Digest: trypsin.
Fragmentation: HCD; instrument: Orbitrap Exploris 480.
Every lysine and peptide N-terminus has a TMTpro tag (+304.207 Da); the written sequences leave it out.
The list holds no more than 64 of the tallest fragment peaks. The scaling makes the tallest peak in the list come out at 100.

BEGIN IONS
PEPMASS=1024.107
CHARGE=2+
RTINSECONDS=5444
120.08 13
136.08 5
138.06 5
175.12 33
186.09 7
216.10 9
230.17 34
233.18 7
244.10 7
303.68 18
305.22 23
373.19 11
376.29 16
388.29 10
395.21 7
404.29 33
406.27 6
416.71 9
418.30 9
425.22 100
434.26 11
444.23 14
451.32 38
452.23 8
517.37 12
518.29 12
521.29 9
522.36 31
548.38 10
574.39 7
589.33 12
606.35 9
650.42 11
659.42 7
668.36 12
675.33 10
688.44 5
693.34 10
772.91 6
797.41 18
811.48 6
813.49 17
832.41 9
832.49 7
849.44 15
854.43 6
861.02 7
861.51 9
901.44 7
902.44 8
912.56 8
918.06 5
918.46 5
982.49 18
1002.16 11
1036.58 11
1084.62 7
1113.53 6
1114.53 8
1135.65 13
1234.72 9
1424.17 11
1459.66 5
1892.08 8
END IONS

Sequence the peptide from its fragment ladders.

The precursor at m/z 1024.107 with charge 2+ has a neutral mass of 2046.199 Da.

In the y series, reading runs from the C-terminus and begins at water plus a proton (19.018):
y1 451.32: +432.30 = K(+304.21)
y2 522.36: +71.04 = A
y3 650.42: +128.06 = Q
y4 813.49: +163.07 = Y
y5 912.56: +99.07 = V
Whole peptide (MH+) minus the last y ion: 1134.65 = a gap (residues unknown)

b fragments, read from the N-terminus, starting with one proton (1.007):
b1 404.29: +403.28 = V with the terminal +304.21
b2 517.37: +113.08 = L/I
b3 574.39: +57.02 = G
b4 688.44: +114.05 = N
b6 832.49: +144.05 = a gap that fits G + S (order open)
b8 1036.58: +204.09 = a gap that fits F + G (order open)
b9 1135.65: +99.07 = V
b10 1234.72: +99.07 = V

The steps fix VLGN[144.05][204.09]VVYQAK, where a mass stands for residues that they leave open. L is written for L/I.

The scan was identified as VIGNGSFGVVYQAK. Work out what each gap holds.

GS weighs 144.053, for the gap of 144.05.
FG weighs 204.090, for the gap of 204.09.
Whole peptide: calculated 2046.176 Da, measured 2046.199.

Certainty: 99%
Marked peaks: {"immonium F": 120.08, "immonium Y": 136.08, "tag ion": 305.22, "a1": 376.29, "b1": 404.29, "y1": 451.32, "b2": 517.37, "y2": 522.36, "b3": 574.39, "y3": 650.42, "b4": 688.44, "y4": 813.49, "b6": 832.49, "y5": 912.56, "b8": 1036.58, "b9": 1135.65, "b10": 1234.72}